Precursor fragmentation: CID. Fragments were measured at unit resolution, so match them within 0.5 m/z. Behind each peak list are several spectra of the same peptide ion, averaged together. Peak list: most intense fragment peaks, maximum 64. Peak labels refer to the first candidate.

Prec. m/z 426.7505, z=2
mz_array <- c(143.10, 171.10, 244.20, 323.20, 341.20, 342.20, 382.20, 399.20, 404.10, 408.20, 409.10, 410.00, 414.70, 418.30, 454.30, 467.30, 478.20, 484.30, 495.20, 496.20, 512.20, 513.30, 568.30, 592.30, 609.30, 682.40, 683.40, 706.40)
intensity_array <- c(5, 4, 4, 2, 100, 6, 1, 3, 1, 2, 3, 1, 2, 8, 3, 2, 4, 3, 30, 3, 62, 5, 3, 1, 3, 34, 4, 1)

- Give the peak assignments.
  y2 +PK: 244.20
y3 +P: 341.20
y4 +I: 454.30
y5 +N: 568.30
y6 +N: 682.40
b2 +GI: 171.10
b4 +NN: 399.20
b5 +I: 512.20
b6 +P: 609.30
b7 +P: 706.40
y3-H2O: 323.20
b4-NH3: 382.20
b5-NH3: 495.20
b6-NH3: 592.30
a2: 143.10
a5: 484.30
b5-NH3 13C: 496.20
b5 13C: 513.30
y6 13C: 683.40

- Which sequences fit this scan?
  {"GINNIPPK": "99%"}